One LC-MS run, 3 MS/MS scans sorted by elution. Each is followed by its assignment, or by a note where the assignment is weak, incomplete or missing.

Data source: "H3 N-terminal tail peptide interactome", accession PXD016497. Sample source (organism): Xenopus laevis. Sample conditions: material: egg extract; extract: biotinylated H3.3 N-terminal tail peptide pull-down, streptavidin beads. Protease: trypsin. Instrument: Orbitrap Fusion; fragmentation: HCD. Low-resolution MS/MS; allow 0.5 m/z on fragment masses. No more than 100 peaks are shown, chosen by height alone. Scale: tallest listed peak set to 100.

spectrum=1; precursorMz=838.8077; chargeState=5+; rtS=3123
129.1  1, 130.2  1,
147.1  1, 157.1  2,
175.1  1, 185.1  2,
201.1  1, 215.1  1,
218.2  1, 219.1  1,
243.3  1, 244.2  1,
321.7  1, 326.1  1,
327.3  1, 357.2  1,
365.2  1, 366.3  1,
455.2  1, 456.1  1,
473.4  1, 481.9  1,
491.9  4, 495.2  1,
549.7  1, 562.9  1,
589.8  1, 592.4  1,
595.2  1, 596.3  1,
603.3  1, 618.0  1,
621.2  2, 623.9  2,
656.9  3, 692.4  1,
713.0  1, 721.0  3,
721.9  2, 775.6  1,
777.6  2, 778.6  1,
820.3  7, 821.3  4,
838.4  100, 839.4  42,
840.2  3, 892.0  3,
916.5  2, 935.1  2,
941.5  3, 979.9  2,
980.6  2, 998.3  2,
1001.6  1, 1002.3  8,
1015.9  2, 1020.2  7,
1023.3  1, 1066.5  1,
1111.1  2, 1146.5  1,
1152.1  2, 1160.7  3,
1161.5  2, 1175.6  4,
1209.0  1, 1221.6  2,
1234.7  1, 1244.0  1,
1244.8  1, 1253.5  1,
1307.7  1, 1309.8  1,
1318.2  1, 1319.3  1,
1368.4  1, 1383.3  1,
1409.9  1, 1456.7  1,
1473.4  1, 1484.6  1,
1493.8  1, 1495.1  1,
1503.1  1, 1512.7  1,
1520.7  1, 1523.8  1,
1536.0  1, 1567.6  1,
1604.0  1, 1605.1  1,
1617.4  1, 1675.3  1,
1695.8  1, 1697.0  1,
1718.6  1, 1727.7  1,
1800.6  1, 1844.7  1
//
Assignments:
| m/z | ion |
|---|---|
| 175.1 | y1 |
| 321.7 | y5^2 |
| 491.9 | y8^2 |
| 656.9 | y11^2 |
| 721.0 | y12^2 |
| 777.6 | y13^2 |
| 892.0 | y23^3 |
| 185.1 | b2 |
| 201.1 | b4^2 |
| 562.9 | b10^2 |
| 1253.5 | b11 |
| 1368.4 | b12 |
| 1844.7 | b16 |
| 1111.1 | b19^2 |
| 1160.7 | b20^2 |
| 1209.0 | b21^2 |
| 1318.2 | b23^2 |
| 1604.0 | b28^2 |
| 1536.0 | y13-18 |
Suggested sequence: LASEQHAEEEEDFAEERYGVPSMIQSQDKPDRVLVR selected as M+2
Certainty: 98%
Other possibilities: -
Order not fixed by the main ion series: L1-A2, S3-E4, Q5-E10, A14-E16, R17-G19, S22-M23, S26-D28, K29-D31, R32-V35

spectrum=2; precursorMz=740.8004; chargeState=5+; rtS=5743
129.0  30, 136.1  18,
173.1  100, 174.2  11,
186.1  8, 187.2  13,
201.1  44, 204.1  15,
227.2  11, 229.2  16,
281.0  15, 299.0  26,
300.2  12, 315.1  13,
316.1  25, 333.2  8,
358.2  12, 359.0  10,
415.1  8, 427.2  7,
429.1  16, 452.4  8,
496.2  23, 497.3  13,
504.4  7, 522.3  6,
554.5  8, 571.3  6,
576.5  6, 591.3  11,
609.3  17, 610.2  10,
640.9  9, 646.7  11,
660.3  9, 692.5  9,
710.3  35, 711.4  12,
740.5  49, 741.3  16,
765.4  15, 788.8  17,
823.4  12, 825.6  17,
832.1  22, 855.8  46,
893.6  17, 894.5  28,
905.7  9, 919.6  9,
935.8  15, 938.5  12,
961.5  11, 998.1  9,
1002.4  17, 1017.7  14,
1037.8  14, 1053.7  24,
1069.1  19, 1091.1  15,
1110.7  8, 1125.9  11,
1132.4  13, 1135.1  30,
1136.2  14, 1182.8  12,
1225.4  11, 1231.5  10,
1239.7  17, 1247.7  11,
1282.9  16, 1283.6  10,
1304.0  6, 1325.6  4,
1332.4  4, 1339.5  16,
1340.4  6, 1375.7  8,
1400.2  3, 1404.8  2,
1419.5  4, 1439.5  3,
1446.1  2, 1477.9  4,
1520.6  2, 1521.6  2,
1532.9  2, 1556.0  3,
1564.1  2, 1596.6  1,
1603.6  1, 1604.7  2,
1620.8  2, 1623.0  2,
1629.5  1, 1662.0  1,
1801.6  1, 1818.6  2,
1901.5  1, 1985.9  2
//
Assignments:
| m/z | ion |
|---|---|
| 204.1 | y2 |
| 333.2 | y3 |
| 496.2 | y4 |
| 609.3 | y5 |
| 710.3 | y6 |
| 823.4 | y7 |
| 894.5 | y8 |
| 1135.1 | y21^2 |
| 1091.1 | y29^3 |
| 201.1 | b2 |
| 316.1 | b3 |
| 429.1 | b4 |
| 1182.8 | b21^2 |
| 788.8 | b21^3 |
| 1282.9 | b23^2 |
| 855.8 | b23^3 |
| 1339.5 | b24^2 |
| 935.8 | b25^3 |
| 129.0 | y1-18 |
| 186.1 | y2-18 |
| 315.1 | y3-18 |
| 591.3 | y5-18 |
| 173.1 | a2 |
| 136.1 | immonium Y |
| 711.4 | y6 iso1 |
Suggested sequence: SIDLLTDWEKTKPVAGNLRPEEALQALTIYEGK selected as M+1
Certainty: 95%
Other possibilities: SIDLLTDWEKTKPVAGN(deam)LRPEEALQALTIYEGK [5%]
Deamidation and a 13C precursor both add about 1 Da.
Order not fixed by the main ion series: S1-I2, L5-K12, P13-E21, E22-A23, G32-K33

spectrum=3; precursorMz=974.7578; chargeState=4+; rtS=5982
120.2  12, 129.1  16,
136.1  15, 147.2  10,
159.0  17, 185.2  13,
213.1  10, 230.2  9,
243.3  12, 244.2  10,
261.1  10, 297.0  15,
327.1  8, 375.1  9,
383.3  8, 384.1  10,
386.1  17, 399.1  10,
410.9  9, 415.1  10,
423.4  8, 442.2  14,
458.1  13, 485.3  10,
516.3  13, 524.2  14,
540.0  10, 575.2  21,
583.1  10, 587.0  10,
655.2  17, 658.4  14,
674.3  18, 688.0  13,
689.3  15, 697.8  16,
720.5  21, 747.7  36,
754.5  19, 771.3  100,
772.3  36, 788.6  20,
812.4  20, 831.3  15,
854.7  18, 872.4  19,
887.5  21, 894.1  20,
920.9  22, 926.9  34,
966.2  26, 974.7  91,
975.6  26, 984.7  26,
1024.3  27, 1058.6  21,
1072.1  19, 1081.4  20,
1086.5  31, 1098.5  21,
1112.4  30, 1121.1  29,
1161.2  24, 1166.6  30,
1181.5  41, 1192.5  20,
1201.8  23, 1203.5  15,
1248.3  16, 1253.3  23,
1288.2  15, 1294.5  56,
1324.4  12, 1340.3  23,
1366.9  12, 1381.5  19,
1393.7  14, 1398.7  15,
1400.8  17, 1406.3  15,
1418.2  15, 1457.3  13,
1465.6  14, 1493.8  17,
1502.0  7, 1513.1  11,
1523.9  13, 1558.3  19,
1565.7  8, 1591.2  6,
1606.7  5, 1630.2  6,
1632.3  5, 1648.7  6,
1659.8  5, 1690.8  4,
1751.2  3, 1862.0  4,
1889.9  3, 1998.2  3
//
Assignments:
| m/z | ion |
|---|---|
| 516.3 | y4 |
| 674.3 | y6 |
| 771.3 | y7 |
| 1086.5 | y10 |
| 1400.8 | y13 |
| 1201.8 | y23^2 |
| 261.1 | b2 |
| 1081.4 | b9 |
| 697.8 | b12^2 |
| 1493.8 | b13 |
| 747.7 | b13^2 |
| 926.9 | b17^2 |
| 1248.3 | b23^2 |
| 1690.8 | b32^2 |
| 1181.5 | y11-18 |
| 386.1 | y3-17 or y7^2 |
| 966.2 | y18^2 or b8 |
| 1465.6 | y28^2 or a13 |
| 772.3 | y7 iso1 |
Suggested sequence: LFLHKTPEDPSEVPGGFLSDLNTNSLTTIPSALVER selected as M+1
Certainty: 80%
Other possibilities: LFLHKTPEDPSEVPGGFLSDLN(deam)TNSLTTIPSALVER [5%]
Deamidation and a 13C precursor both add about 1 Da.
Protein: Glutamine--tRNA ligase (XELAEV_18025932mg, A0A974HMJ7)